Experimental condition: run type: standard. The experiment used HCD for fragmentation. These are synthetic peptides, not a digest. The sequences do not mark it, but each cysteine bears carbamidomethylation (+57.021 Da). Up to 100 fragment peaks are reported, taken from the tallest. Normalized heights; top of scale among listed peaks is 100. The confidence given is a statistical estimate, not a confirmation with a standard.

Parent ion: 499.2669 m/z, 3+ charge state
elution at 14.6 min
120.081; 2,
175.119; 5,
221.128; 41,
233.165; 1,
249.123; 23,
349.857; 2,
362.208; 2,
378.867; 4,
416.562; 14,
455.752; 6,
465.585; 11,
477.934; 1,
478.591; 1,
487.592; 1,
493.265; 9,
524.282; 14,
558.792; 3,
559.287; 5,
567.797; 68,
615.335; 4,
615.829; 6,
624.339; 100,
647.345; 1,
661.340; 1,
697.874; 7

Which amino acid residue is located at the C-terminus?
Arginine, i.e. R.

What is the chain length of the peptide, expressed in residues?
Its length is 12 residues.

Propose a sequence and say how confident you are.
TFISHSNLQRHR
How sure: secure, 99%

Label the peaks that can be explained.
120.081: F immonium
175.119: y1
221.128: a2
249.123: b2
362.208: b3
378.867: y9(3+)
416.562: y10(3+)
455.752: y7(2+)
465.585: y11(3+)
493.265: parent-H2O(3+)
524.282: y8(2+)
558.792: y9-H2O(2+)
559.287: y9-NH3(2+)
567.797: y9(2+)
615.335: y10-H2O(2+)
615.829: y10-NH3(2+)
624.339: y10(2+)
661.340: b11(2+)
697.874: y11(2+)